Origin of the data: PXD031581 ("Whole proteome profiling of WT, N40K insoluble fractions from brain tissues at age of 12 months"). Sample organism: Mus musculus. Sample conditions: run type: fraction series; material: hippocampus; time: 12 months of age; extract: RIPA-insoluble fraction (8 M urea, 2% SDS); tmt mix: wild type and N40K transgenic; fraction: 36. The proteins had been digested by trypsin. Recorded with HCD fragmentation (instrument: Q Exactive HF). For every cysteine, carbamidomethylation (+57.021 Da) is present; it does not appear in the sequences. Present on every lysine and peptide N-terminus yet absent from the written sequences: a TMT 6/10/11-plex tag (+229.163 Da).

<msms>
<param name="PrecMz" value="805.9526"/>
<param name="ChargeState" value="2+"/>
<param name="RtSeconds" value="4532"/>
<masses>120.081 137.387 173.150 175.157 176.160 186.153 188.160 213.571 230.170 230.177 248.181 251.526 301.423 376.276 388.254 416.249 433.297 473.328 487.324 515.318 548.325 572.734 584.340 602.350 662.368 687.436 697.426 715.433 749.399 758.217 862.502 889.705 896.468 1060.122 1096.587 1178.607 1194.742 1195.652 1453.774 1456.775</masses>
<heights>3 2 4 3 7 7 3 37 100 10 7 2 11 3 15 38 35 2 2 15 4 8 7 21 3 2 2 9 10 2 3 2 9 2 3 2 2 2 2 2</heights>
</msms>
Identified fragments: 376.276 -> y_1 +K, 433.297 -> y_2 +G, 548.325 -> y_3 +D, 662.368 -> y_4 +N, 749.399 -> y_5 +S, 896.468 -> y_6 +F, 1096.587 -> y_8 +SI, 1195.652 -> y_9 +V, 416.249 -> b_1 +W, 515.318 -> b_2 +V, 602.350 -> b_3 +S, 715.433 -> b_4 +I, 862.502 -> b_5 +F, 1178.607 -> b_8 +SND, 584.340 -> b_3-H2O, 697.426 -> b_4-H2O, 388.254 -> a_1, 487.324 -> a_2, 687.436 -> a_4, 120.081 -> imm(F), 230.170 -> cleaved tag
Peptide: WVSIFSNDGK, confident
Chemical formula: C69[13C]8H117N15[15N]2O20 | Calculated mass: 1609.8870 Da | Mass error: +2.3 ppm | Share of listed intensity explained: 72% | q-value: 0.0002 | Organism: Mus musculus | Order taken from the database: none